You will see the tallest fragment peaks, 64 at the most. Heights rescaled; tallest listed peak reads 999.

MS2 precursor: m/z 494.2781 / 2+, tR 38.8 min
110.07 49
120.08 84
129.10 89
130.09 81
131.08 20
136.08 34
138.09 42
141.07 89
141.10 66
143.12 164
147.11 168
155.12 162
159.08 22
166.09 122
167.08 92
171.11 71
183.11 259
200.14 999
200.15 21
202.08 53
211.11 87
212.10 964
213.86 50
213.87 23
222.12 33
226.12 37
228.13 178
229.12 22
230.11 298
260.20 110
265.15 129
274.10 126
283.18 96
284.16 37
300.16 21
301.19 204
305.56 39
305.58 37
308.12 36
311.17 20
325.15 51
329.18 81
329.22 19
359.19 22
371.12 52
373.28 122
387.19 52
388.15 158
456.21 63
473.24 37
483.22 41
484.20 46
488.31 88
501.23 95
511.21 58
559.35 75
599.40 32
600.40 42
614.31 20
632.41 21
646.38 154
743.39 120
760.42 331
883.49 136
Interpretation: NLNSADLLK [firm]
Modified residues: none
Precursor error: +2.0 ppm
Explained intensity: 43%
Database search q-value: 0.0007
From protein: Myosin-1 (Myh1, Q5SX40)
Position in protein: 392-400
Neutral mass: 986.542 Da
Peptide ends: one end was not made by the enzyme
Identified fragments: 200.14 a2+, 760.42 y7+, 228.13 b2+, 147.11 y1+, 388.15 internal NSAD, 646.38 y6+, 274.10 internal SAD, 373.28 y3+, 743.39 y7-NH3+, 260.20 y2+, 129.10 y1-H2O+, 488.31 y4+, 211.11 b2-NH3+, 130.09 y1-NH3+, 559.35 y5+, 387.19 internal SADL, 325.15 b3-NH3+, 483.22 b5-NH3+, 300.16 internal ADL

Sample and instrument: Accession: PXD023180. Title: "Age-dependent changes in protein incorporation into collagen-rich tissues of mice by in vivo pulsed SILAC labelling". Sample: Mus musculus. Sample conditions: treatment: pulsed SILAC heavy lysine diet. The protease used was trypsin. Method used for fragmentation: HCD.